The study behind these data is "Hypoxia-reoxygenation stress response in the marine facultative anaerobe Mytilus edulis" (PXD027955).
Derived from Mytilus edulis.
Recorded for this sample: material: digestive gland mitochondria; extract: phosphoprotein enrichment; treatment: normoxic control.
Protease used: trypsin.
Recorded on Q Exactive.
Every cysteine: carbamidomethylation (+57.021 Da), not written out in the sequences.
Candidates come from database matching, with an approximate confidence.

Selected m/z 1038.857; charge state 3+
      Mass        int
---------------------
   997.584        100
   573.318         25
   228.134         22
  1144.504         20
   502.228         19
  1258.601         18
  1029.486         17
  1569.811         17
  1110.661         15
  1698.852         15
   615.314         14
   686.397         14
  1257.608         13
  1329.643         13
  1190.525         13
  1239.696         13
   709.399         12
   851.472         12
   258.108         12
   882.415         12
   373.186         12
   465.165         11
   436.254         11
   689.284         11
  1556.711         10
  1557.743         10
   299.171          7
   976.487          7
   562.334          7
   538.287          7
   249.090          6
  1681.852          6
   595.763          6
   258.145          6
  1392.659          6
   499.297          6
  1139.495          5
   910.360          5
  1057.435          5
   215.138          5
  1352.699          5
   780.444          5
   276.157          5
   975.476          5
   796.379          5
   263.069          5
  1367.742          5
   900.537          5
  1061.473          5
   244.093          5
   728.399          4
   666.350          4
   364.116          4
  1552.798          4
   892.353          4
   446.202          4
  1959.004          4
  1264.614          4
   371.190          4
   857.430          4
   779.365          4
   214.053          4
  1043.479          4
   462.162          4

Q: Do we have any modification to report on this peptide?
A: Yes. To be listed: oxidation on M6.

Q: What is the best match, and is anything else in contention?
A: VQAQDM(ox)PFQELIESDQEIPTLLHFAAK - very strong, 99%

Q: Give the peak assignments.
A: 436.254 y4+, 573.318 y5+, 686.397 y6+, 900.537 y8+, 997.584 y9+, 499.297 y9++, 1110.661 y10+, 1239.696 y11+, 1367.742 y12+, 1569.811 y14+, 1698.852 y15+, 228.134 b2+, 299.171 b3+, 689.284 b6+, 1061.473 b9+, 1190.525 b10+, 1552.798 y14-NH3+, 1681.852 y15-NH3+, 1043.479 b9-H2O+, 215.138 internal TL, 244.093 internal QD, 258.108 internal QE, 263.069 internal DM(ox), 371.190 internal QEL, 373.186 internal PFQ, 462.162 internal AQDM(ox), 502.228 internal PFQE, 562.334 internal PTLLH, 615.314 internal PFQEL, 709.399 internal PTLLHF, 728.399 internal PFQELI

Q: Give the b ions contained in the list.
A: b2, b3, b6, b9 and b10.